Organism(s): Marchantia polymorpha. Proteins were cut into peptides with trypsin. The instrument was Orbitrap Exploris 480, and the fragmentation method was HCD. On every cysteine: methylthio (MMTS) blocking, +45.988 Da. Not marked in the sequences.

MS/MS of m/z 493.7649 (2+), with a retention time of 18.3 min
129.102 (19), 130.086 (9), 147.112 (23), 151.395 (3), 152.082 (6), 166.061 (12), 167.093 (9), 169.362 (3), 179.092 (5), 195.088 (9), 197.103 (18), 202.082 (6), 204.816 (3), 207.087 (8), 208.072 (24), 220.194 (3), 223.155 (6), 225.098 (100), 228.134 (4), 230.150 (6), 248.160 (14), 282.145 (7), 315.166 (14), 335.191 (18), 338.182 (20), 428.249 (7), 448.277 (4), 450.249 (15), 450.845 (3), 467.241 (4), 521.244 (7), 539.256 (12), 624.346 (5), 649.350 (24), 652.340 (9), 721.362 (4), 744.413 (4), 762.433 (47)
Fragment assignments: y1-H2O 129.10, y1-NH3 130.09, y1 147.11, a2 197.10, internal SN 202.08, b2-H2O 207.09, b2 225.10, internal NI 228.13, y2-H2O 230.15, y2 248.16, internal LSN 315.17, y3 335.19, b3 338.18, internal LSNI 428.25, y4 448.28, y8 2+ 450.25, b5-H2O 521.24, b5 539.26, a6 624.35, y6 649.35, b6 652.34, b7-H2O 721.36, y7 762.43
What it could be:
1. SHLSNISTK, probability 99%
Molecular formula: C41H71N13O15
Calculated monoisotopic mass: 985.5193 Da
Intensity explained: 80%
Cleavages seen: 7 of 8
Protein's organism: Marchantia polymorpha
Precursor neutral mass: 985.515 Da
Peptide ends: one end was not made by the enzyme